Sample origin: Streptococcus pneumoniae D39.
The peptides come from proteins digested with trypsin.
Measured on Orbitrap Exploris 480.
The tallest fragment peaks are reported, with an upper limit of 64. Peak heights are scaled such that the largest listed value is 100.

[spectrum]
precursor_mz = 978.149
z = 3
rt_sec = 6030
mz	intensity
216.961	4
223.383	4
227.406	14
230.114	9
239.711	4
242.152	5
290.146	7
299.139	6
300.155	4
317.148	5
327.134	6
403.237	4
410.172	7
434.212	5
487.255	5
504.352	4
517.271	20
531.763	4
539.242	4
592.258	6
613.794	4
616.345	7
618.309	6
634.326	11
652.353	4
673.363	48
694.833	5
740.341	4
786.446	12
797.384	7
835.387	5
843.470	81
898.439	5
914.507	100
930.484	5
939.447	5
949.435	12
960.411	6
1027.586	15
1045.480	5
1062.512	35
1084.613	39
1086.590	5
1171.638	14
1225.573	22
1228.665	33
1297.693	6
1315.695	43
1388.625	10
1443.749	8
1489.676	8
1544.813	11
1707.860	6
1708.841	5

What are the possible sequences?
  VAEEYKDNIYYTQSGSGIAGLGVNIDR - confident

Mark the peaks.
290.146: y2; 403.237: y3; 517.271: y4; 616.345: y5; 673.363: y6; 786.446: y7; 843.470: y8; 914.507: y9; 1027.586: y10; 1084.613: y11; 1171.638: y12; 1228.665: y13; 1315.695: y14; 1443.749: y15; 1544.813: y16; 1707.860: y17; 300.155: b3; 592.258: b5; 835.387: b7; 949.435: b8; 1062.512: b9; 531.763: b9 2+; 1225.573: b10; 1388.625: b11; 694.833: b11 2+; 1489.676: b12; 1045.480: b19 2+; 1297.693: y14-H2O; 230.114: TQ internal; 242.152: GIA internal; 299.139: YY-CO internal; 317.148: TQS internal; 327.134: YY internal